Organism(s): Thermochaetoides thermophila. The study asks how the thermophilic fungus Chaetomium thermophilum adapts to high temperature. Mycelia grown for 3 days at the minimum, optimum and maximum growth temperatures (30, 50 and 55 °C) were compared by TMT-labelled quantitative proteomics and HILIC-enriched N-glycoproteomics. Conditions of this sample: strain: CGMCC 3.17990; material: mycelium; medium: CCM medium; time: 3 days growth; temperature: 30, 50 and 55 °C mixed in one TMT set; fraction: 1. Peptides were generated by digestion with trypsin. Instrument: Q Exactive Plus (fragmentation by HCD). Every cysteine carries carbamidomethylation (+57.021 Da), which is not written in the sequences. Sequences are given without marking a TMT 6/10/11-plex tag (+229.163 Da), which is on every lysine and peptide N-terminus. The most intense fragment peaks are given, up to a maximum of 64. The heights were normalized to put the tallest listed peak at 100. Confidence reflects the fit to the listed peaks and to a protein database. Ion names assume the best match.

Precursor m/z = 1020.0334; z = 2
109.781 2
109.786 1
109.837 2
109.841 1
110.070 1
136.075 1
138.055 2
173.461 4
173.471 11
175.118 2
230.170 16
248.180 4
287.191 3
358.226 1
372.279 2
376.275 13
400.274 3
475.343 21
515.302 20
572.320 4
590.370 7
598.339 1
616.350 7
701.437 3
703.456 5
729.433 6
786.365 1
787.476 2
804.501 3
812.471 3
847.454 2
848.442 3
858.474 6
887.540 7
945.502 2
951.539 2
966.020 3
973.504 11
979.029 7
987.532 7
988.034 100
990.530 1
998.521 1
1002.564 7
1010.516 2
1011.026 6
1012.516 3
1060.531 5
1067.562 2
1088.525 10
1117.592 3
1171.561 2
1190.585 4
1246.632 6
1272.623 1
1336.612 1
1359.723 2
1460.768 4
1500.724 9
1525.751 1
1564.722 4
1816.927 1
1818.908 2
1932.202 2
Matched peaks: 230.170: cleaved tag, 287.191: b(1), 372.279: a(2), 376.275: y(1), 400.274: b(2), 475.343: y(2), 515.302: b(3), 590.370: y(3), 598.339: b(4)-H2O, 616.350: b(4), 701.437: a(5), 703.456: y(4), 729.433: b(5), 787.476: y(5)-NH3, 804.501: y(5), 858.474: b(6), 887.540: y(6)-CH4SO, 945.502: a(7), 951.539: y(6), 973.504: b(7), 988.034: p-CH4SO++, 1002.564: y(7)-CH4SO, 1011.026: p-H2O++, 1060.531: a(8), 1088.525: b(8), 1117.592: y(8)-CH4SO, 1171.561: b(9)-CH4SO, 1246.632: y(9)-CH4SO, 1336.612: b(10), 1359.723: y(10)-CH4SO, 1460.768: y(11)-CH4SO, 1500.724: b(12)-CH4SO, 1564.722: b(12)
Ranked matches: {"GLDTIEDDM[+15.9949]TIDVK": 0.99}
Modified residues: oxidation on M9
Theoretical neutral mass: 2038.0546 Da
Precursor error: -1.1 ppm
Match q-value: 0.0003
Protein: Squalene synthase (CTHT_0047830, G0SAU6)
Residues: 80-93